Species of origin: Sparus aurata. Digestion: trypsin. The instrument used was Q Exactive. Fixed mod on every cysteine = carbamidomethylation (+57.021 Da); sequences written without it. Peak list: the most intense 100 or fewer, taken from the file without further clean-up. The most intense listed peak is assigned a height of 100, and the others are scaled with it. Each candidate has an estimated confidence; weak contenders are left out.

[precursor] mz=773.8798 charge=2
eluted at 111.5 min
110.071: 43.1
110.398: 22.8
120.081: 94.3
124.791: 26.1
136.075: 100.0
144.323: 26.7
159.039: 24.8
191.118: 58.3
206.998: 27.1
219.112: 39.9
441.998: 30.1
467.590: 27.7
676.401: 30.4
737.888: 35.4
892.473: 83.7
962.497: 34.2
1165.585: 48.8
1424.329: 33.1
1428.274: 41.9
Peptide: AFYSWSETSILSR (confidence 0.90)
Modifications: none
Error: -0.8 ppm
Share of listed intensity explained: 55%
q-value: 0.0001
Source protein: Methylmalonate-semialdehyde/malonate-semialdehyde dehydrogenase [acylating], mitochondrial (ALDH6A1, A0A671YPH3)
Protein positions: 79-91
Labelled peaks:
* 120.081 = immonium F
* 136.075 = immonium Y
* 191.118 = a2+
* 219.112 = b2+
* 676.401 = y6+
* 892.473 = y8+
* 1165.585 = y10+